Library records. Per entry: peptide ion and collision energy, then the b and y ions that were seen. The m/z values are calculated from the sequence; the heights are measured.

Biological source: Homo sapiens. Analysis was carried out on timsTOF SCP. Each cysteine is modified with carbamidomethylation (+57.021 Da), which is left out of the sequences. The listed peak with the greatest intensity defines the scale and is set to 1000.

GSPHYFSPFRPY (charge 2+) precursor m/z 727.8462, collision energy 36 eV
242.114; 317 (b(3)) / 279.134; 642 (y(2)) / 379.172; 1000 (b(4)) / 435.235; 372 (y(3)) / 542.236; 903 (b(5)) /
582.303; 145 (y(4)) / 679.356; 497 (y(5)) / 689.304; 979 (b(6)) / 766.388; 648 (y(6)) / 776.336; 145 (b(7)) /
913.457; 738 (y(7)) / 1076.520; 138 (y(8)) / 1176.558; 62 (b(10)) / 1213.579; 76 (y(9))

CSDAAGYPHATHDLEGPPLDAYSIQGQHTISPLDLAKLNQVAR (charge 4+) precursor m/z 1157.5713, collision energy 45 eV
248.070; 1000 (b(2)) / 363.097; 234 (b(3)) / 434.134; 721 (b(4)) / 505.171; 450 (b(5)) / 506.817; 739 (y(9)^2) /
562.193; 378 (b(6)) / 587.326; 90 (y(5)) / 692.273; 496 (b(13)^2) / 712.915; 406 (y(13)^2) / 725.256; 360 (b(7)) /
748.815; 441 (b(14)^2) / 813.336; 640 (b(15)^2) / 828.505; 216 (y(7)) / 899.542; 180 (y(8))

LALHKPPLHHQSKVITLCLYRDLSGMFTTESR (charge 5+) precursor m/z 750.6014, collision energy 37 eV
218.139; 242 (b(4)^2) / 262.151; 379 (y(2)) / 298.213; 256 (b(3)) / 370.682; 269 (y(6)^2) / 379.240; 185 (b(7)^2) /
391.194; 396 (y(3)) / 435.271; 361 (b(4)) / 492.241; 392 (y(4)) / 563.366; 278 (b(5)) / 564.771; 291 (y(10)^2) /
572.841; 1000 (b(10)^2) / 593.289; 234 (y(5)) / 636.870; 278 (b(11)^2) / 700.335; 282 (y(12)^2) / 740.357; 414 (y(6)) /
744.433; 211 (b(13)^2) / 757.472; 93 (b(7)) / 781.867; 159 (y(13)^2) / 793.968; 211 (b(14)^2) / 838.409; 234 (y(14)^2) /
850.510; 322 (b(15)^2) / 871.398; 256 (y(7)) / 901.033; 335 (b(16)^2) / 918.424; 370 (y(15)^2) / 928.419; 198 (y(8)) /
974.966; 304 (y(16)^2) / 1007.615; 167 (b(9)) / 1015.451; 203 (y(9)) / 1025.490; 278 (y(17)^2) / 1243.562; 97 (y(11))

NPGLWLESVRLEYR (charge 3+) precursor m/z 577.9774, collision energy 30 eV
212.103; 74 (b(2)) / 269.124; 685 (b(3)) / 338.182; 731 (y(2)) / 382.208; 409 (b(4)) / 418.243; 409 (y(6)^2) /
461.759; 362 (y(7)^2) / 526.280; 1000 (y(8)^2) / 568.288; 161 (b(5)) / 580.309; 356 (y(4)) / 582.822; 805 (y(9)^2) /
633.354; 208 (b(11)^2) / 675.862; 483 (y(10)^2) / 732.404; 403 (y(11)^2) / 736.410; 262 (y(5)) / 760.915; 577 (y(12)^2) /
897.446; 248 (b(8))

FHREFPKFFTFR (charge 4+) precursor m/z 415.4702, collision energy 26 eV
285.135; 640 (b(2)) / 322.187; 1000 (y(2)) / 423.235; 768 (y(3)) / 423.237; 558 (y(6)^2) / 441.236; 616 (b(3)) /
570.278; 826 (b(4)) / 570.303; 732 (y(4)) / 717.347; 791 (b(5)) / 942.520; 244 (y(7))

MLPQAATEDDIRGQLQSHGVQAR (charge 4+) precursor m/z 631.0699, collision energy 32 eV
245.132; 577 (b(2)) / 246.156; 208 (y(2)) / 334.185; 452 (y(6)^2) / 374.215; 583 (y(3)) / 470.243; 226 (b(4)) /
473.283; 280 (y(4)) / 498.273; 381 (y(9)^2) / 530.305; 1000 (y(5)) / 541.280; 167 (b(5)) / 667.363; 375 (y(6)) /
668.863; 54 (y(12)^2) / 725.405; 447 (y(13)^2) / 754.395; 161 (y(7)) / 782.919; 470 (y(14)^2) / 840.432; 375 (y(15)^2) /
882.454; 54 (y(8)) / 904.954; 339 (y(16)^2) / 927.954; 506 (b(17)^2) / 955.477; 357 (y(17)^2) / 990.996; 357 (y(18)^2) /
995.538; 405 (y(9)) / 1026.515; 298 (y(19)^2) / 1090.544; 458 (y(20)^2) / 1123.597; 107 (y(10))

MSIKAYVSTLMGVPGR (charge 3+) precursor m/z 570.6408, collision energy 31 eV
219.080; 362 (b(2)) / 232.140; 460 (y(2)) / 329.193; 322 (y(3)) / 397.217; 224 (b(7)^2) / 428.262; 309 (y(4)) /
460.259; 316 (b(4)) / 485.283; 1000 (y(5)) / 531.296; 309 (b(5)) / 616.324; 960 (y(6)) / 694.359; 520 (b(6)) /
729.408; 270 (y(7)) / 793.428; 263 (b(7)) / 830.455; 204 (y(8)) / 880.460; 164 (b(8)) / 917.487; 171 (y(9)) /
981.507; 151 (b(9)) / 1094.591; 59 (b(10)) / 1478.775; 59 (b(14))

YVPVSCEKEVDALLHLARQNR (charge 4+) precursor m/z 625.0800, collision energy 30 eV
263.139; 460 (b(2)) / 482.234; 938 (b(8)^2) / 504.297; 1000 (y(8)^2) / 560.839; 416 (y(9)^2) / 596.357; 734 (y(10)^2) /
653.871; 398 (y(11)^2) / 703.405; 487 (y(12)^2) / 757.443; 345 (y(6)) / 767.926; 345 (y(13)^2) / 894.502; 177 (y(7)) /
896.495; 726 (y(15)^2) / 976.510; 575 (y(16)^2) / 1007.586; 389 (y(8)) / 1020.026; 584 (y(17)^2)

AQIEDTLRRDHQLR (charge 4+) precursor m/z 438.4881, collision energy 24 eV
288.203; 898 (y(2)) / 334.677; 775 (y(5)^2) / 412.728; 633 (y(6)^2) / 416.262; 337 (y(3)) / 553.320; 1000 (y(4)) /
597.844; 469 (y(9)^2) / 668.342; 714 (b(11)^2) / 668.347; 582 (y(5)) / 719.879; 643 (y(11)^2)

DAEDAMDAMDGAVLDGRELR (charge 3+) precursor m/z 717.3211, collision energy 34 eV
288.203; 513 (y(2)) / 315.688; 580 (y(5)^2) / 316.114; 467 (b(3)) / 417.246; 447 (y(3)) / 431.141; 313 (b(4)) /
502.178; 780 (b(5)) / 514.796; 580 (y(9)^2) / 543.307; 1000 (y(10)^2) / 573.347; 280 (y(4)) / 600.820; 453 (y(11)^2) /
630.368; 447 (y(5)) / 633.218; 253 (b(6)) / 666.340; 580 (y(12)^2) / 701.859; 646 (y(13)^2) / 748.245; 140 (b(7)) /
759.372; 533 (y(14)^2) / 824.893; 807 (y(15)^2) / 860.411; 313 (y(16)^2) / 867.359; 700 (b(17)^2) / 917.925; 613 (y(17)^2) /
982.446; 287 (y(18)^2) / 1200.633; 307 (y(11))